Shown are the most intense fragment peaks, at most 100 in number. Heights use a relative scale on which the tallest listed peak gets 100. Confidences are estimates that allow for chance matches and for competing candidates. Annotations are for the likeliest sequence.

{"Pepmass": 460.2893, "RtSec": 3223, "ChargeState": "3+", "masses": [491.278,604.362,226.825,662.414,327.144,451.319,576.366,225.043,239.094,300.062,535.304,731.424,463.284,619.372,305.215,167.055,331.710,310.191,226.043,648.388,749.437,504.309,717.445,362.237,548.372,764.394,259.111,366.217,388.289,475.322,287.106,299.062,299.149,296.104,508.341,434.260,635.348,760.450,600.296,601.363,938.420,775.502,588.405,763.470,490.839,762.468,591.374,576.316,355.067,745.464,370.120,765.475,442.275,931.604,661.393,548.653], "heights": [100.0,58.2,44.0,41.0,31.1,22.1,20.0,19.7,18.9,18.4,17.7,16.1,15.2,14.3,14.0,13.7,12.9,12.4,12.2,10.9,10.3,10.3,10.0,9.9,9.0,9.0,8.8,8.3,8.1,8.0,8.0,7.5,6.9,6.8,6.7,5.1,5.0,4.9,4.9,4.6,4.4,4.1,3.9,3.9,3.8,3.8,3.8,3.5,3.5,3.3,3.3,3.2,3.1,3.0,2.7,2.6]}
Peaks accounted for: 451.319 is y1, 548.372 is y2, 662.414 is y3, 331.710 is y3²⁺, 775.502 is y4, 604.362 is b3, 717.445 is b4, 576.366 is a3, 305.215 is intact tag
Candidate sequences:
  [TMTpro]-ALDINPK[TMTpro] [fair, 75%]
  [TMTpro]-ADLINPK[TMTpro] [speculative, 10%]
Two adjacent residues could be the other way round.

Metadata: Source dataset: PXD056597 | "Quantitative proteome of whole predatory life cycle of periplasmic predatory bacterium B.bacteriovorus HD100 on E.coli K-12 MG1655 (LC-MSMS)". This sample is of Bdellovibrio bacteriovorus HD100 origin. Sample conditions: strain: HD100 and K-12 MG1655; material: cell pellet; genotype: wild type; medium: Ca/HEPES buffer. The digesting enzyme was trypsin. Acquisition was done on Orbitrap Fusion Lumos.